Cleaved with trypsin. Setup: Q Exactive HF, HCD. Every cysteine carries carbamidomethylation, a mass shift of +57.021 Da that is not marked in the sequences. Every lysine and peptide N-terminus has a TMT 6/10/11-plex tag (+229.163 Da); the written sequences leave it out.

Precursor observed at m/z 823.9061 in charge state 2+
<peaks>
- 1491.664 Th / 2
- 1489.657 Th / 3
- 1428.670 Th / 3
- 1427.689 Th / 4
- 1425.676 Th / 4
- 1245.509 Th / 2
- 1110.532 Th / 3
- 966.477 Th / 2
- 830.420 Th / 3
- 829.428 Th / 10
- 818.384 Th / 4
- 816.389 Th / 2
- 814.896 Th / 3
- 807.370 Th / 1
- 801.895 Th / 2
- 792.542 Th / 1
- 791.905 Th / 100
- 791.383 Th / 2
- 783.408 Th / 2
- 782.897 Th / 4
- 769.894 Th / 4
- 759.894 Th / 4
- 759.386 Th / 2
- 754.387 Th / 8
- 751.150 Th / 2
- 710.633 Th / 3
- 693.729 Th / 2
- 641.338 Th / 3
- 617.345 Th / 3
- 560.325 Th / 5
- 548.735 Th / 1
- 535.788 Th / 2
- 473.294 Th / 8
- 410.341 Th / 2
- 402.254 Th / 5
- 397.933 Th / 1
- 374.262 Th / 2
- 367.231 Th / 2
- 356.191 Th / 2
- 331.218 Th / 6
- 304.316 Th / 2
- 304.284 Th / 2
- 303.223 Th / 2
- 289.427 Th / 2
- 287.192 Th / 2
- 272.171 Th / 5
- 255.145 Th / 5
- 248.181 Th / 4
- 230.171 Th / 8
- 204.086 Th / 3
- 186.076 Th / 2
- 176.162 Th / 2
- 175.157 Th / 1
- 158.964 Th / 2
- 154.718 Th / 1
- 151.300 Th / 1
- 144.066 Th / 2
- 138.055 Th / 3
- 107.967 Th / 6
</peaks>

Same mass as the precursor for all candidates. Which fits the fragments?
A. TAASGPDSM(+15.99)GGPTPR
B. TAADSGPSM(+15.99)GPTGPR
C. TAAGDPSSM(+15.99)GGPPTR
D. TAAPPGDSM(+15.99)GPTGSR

TAASGPDSM(+15.99)GGPTPR, choice A. The counts of b and y ions that match are 8 for A, 6 for B, 5 for C and 3 for D.

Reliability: very strong, 99%
Explained peaks: whole tag = 230.171; y2-NH3 = 255.145; y2 = 272.171; a1 = 303.223; b1 = 331.218; y3-NH3 = 356.191; a2 = 374.262; b2 = 402.254; b3 = 473.294; b4 = 560.325; b5 = 617.345; y8-CH4SO = 754.387; parent-CH4SO++ = 791.905; parent-H2O++ = 814.896; y8 = 818.384; b7 = 829.428